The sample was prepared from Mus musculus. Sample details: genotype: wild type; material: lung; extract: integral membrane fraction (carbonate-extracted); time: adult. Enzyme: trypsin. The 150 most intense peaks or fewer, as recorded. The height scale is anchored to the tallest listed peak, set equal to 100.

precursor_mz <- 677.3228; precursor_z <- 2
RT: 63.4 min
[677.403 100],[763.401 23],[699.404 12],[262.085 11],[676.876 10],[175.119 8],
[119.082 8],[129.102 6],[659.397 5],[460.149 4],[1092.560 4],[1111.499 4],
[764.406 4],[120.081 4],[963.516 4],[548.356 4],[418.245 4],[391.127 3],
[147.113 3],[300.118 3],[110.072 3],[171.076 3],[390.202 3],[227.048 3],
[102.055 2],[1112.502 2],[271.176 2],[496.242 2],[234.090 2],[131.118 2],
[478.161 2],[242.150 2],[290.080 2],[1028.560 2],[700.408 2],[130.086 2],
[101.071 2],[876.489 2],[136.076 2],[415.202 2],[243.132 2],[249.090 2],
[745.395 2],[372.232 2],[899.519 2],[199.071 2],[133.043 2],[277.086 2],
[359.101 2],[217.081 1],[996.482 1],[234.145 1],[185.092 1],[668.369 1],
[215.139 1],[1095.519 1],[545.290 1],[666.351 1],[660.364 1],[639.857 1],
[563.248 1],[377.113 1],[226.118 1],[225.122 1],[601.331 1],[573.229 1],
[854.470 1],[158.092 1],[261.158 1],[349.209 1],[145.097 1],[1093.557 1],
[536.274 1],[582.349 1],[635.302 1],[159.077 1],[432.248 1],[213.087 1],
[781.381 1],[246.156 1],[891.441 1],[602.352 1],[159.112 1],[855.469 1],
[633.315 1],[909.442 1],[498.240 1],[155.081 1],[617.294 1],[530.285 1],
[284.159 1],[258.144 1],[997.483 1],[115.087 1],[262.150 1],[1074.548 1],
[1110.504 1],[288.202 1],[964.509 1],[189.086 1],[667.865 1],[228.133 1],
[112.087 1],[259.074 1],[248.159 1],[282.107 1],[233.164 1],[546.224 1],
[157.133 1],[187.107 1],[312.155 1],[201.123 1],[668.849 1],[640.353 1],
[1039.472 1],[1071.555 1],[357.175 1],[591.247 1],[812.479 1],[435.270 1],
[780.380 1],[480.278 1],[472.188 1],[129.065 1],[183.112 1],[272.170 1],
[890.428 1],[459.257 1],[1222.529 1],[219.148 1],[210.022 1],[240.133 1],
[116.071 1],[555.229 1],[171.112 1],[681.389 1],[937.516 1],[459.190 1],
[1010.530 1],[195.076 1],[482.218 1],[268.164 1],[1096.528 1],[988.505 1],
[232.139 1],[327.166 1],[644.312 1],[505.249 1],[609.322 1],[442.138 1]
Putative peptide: TC(+57.02)ESLPGIM(+15.99)TTK - very strong, 99%
Mods: carbamidomethylation on C2 and oxidation on M9
Calculated mass: 1352.6316 Da
Error: -0.4 ppm
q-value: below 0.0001
Protein match: Plasmalemma vesicle-associated protein (Plvap, Q91VC4)
Order taken from the database: T1-C2
Marked peaks:
147.113 y1 +K
248.159 y2 +T
349.209 y3 +T
496.242 y4 +M(+15.99)
609.322 y5 +I
666.351 y6 +G
763.401 y7 +P
876.489 y8 +L
963.516 y9 +S
1092.560 y10 +E
262.085 b2 +TC(+57.02)
391.127 b3 +E
478.161 b4 +S
591.247 b5 +L
129.102 y1-H2O
130.086 y1-NH3
432.248 y4-CH4SO
602.352 y6-CH4SO
699.404 y7-CH4SO
745.395 y7-H2O
899.519 y9-CH4SO
1028.560 y10-CH4SO
1074.548 y10-H2O
460.149 b4-H2O
573.229 b5-H2O
234.090 a2
563.248 a5
268.164 LPG internal
359.101 C(+57.02)ES-H2O internal
377.113 C(+57.02)ES internal
415.202 PGIM(+15.99) internal
617.294 PGIM(+15.99)TT internal
102.055 imm E
133.043 imm C(cam)
700.408 y7-CH4SO isotope
764.406 y7 isotope
1093.557 y10 isotope